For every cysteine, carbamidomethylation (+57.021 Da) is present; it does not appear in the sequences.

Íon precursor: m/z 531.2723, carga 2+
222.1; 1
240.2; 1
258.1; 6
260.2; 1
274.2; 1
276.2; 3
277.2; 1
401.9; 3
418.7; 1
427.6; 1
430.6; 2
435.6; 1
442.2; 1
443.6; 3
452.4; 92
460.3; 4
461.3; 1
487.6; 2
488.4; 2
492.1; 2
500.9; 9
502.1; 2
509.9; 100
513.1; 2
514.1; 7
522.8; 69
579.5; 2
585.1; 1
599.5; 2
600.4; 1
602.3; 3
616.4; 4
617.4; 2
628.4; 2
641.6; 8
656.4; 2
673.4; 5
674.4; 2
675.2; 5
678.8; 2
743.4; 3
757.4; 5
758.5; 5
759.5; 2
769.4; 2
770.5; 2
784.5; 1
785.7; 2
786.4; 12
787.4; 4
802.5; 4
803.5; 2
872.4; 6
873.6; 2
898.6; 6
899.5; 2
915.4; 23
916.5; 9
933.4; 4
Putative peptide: [Carbamyl]-DTWRALEK
Est. probability: 0.90
Not ruled out: n/a
Modified residues: carbamylation on the N-terminus
Formula: C46H72N14O15
Calculated mass: 1060.5302 Da
Precursor mass error: -0.1 ppm
From protein: Glyoxal reductase (yvgN, O32210)
Residues: 121-128
Species: Bacillus subtilis
Observed mass: 1060.530 Da
Stretches of unproven order: none
What each peak is: {"y7++": 452.4, "b7": 915.4, "b6": 786.4, "b7 iso1": 916.5, "b7-NH3": 898.6, "y2-H2O": 258.1, "b5": 673.4, "b6 iso1": 787.4, "y4": 460.3, "y5": 616.4, "y6": 802.5, "y6++": 401.9, "y2": 276.2, "b4": 602.3, "b6-NH3": 769.4, "y5 iso1": 617.4, "b5 iso1": 674.4, "y6 iso1": 803.5, "b7-NH3 iso1": 899.5, "y4 iso1": 461.3}

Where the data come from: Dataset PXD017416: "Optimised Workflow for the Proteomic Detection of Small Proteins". The biological source of the sample is Bacillus subtilis subsp. subtilis str. 168. Sample details: strain: 168 trp+; material: cells; extract: Lys-C digest; method: LTQ Orbitrap Elite, CID. Precursors were fragmented using CID. The fragment scans are low resolution (about ±0.5 m/z).